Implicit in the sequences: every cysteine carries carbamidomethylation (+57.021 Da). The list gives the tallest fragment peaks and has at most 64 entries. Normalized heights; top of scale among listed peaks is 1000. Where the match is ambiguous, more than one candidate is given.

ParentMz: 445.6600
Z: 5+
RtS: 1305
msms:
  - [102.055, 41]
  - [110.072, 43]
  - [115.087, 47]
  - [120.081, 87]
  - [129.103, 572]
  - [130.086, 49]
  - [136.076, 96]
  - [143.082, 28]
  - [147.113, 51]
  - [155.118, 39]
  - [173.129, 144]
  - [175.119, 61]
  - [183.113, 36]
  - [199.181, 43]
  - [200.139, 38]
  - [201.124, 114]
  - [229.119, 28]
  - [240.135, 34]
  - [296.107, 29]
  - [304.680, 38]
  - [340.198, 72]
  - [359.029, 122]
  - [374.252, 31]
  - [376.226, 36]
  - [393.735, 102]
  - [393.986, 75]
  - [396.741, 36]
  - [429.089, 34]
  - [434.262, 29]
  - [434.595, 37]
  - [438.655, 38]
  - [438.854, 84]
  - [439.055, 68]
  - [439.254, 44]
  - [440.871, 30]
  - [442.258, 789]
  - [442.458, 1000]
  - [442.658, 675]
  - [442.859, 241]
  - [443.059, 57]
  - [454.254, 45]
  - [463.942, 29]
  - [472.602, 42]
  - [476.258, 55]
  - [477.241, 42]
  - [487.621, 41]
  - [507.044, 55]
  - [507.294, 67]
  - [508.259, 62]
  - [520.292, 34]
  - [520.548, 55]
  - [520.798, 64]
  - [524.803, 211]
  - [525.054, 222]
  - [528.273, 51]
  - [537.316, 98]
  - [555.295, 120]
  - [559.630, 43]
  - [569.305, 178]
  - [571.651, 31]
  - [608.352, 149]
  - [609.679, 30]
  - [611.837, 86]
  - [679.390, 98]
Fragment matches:
| m/z | ion |
|---|---|
| 147.11 | y1 |
| 374.25 | y3 |
| 537.32 | y4 |
| 608.35 | y5 |
| 304.68 | y5 2+ |
| 679.39 | y6 |
| 340.20 | y6 2+ |
| 396.74 | y7 2+ |
| 454.25 | y8 2+ |
| 571.65 | y14 3+ |
| 200.14 | b2 |
| 129.10 | y1-H2O |
| 130.09 | y1-NH3 |
| 201.12 | y2-NH3 |
| 520.29 | y4-NH3 |
| 183.11 | b2-NH3 |
| 442.26 | parent-NH3 5+ |
| 102.06 | imm. E |
| 136.08 | imm. Y |
| 442.46 | parent-NH3 5+ isotope |
| 442.66 | parent-NH3 5+ 2nd isotope |
| 442.86 | parent-NH3 5+ 3rd isotope |
What it could be:
1. KAAKLKEKYEKDIAAYRAK (confidence 0.90)
PTMs: none
Chemical formula: C101H170N28O28
Share of listed intensity explained: 61%
Cleavages seen: 9 of 18

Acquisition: Taxonomy: Homo sapiens. The sample: strain: K562; material: cytoplasmic fraction; extract: total protein; method: nanoLC-MS/MS Q Exactive Plus, data-dependent; fraction: unfractionated. Cleavage enzyme: trypsin. Ion dissociation was performed by HCD.